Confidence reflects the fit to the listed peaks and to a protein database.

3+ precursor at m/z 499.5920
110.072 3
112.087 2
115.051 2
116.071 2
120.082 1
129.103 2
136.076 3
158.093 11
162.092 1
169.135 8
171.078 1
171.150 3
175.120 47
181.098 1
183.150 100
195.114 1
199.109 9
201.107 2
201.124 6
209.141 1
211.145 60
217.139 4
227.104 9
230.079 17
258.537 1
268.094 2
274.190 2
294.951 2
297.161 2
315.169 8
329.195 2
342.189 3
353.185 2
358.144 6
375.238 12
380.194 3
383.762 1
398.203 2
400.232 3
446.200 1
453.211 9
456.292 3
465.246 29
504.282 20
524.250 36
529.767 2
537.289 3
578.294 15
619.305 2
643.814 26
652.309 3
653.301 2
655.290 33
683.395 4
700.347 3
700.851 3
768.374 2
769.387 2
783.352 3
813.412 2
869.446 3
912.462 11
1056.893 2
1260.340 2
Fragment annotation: 183.150 a2, 211.145 b2, 175.120 y1, 465.246 y8++, 643.814 y11++, 504.282 y4, 578.294 y10++, 375.238 y3, 912.462 y8-NH3, 158.093 y1-NH3, 227.104 int PE, 199.109 int PE-CO, 358.144 int MPE, 201.124 int TV, 342.189 b3, 652.309 int PEPGRD, 700.851 y12++ 13C, 700.347 y12++, 619.305 y5, 274.190 y2, 529.767 y9++, 112.087 imm R-NH3
Candidate: PIMPEPGRDETVR - 99%
Modifications: none
Elemental formula: C63H105N19O21S
Monoisotopic mass: 1495.7453 Da
Error: +5.9 ppm
Bonds covered: 10 of 12

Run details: The sample was taken from Homo sapiens. Fragmented by HCD.